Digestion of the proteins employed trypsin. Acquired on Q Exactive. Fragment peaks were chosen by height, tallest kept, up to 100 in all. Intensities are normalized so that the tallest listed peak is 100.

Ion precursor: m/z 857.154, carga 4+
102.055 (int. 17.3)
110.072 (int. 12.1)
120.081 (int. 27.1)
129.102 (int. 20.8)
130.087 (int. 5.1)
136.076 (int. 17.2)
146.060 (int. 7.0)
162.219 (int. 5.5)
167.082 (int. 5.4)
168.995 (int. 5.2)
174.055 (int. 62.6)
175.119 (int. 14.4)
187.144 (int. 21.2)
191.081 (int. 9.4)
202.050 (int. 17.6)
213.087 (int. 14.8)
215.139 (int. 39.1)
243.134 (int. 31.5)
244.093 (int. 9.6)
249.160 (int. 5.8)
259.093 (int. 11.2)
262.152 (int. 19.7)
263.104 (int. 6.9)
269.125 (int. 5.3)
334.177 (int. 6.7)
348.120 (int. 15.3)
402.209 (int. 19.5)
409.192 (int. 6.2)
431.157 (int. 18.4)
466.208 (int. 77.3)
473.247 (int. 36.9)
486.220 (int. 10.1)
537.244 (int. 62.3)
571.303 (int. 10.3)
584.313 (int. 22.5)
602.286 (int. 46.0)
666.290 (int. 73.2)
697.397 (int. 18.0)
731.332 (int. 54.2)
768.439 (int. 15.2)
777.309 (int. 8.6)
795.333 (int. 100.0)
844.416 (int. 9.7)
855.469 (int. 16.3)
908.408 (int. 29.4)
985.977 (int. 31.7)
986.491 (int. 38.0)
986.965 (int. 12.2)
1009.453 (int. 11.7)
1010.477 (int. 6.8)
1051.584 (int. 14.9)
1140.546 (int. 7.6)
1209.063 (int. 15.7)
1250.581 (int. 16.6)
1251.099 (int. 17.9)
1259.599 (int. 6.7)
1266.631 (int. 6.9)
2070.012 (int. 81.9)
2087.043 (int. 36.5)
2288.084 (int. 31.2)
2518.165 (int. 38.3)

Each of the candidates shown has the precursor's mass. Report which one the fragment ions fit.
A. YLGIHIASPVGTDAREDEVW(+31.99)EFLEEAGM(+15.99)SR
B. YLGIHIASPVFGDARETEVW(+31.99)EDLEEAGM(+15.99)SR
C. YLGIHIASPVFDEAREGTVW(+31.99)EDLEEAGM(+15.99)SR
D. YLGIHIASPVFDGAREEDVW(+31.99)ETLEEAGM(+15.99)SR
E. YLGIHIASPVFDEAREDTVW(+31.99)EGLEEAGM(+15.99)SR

Candidate D.

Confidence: 85%
What each peak is: 795.33 is y7+, 2070.01 is b19+, 466.21 is y4+, 666.29 is y6+, 537.24 is y5+, 731.33 is y7-CH4SO+, 602.29 is y6-CH4SO+, 215.14 is internal-TL, 2518.17 is b22+, 473.25 is y5-CH4SO+, 985.98 is b18++, 243.13 is internal-LE, 2288.08 is b20+, 908.41 is y8+, 120.08 is immonium F, 584.31 is b5+, 187.14 is internal-TL-CO, 262.15 is y2+, 402.21 is y4-CH4SO+, 697.40 is b6+, 1251.10 is b22-NH3++, 102.06 is immonium E, 136.08 is immonium Y, 1250.58 is b22-H2O++, 855.47 is b8+, 1209.06 is b21++, 348.12 is internal-W(+31.99)E, 768.44 is b7+, 1051.58 is b10+, 175.12 is y1+, 110.07 is immonium H, 1009.45 is y9+, 259.09 is internal-EE, 844.42 is y8-CH4SO+, 244.09 is internal-DGA, 777.31 is y7-H2O+, 263.10 is internal-FD, 334.18 is b3+, 1259.60 is b22++, 409.19 is y3+, 249.16 is a2+, 269.13 is y5++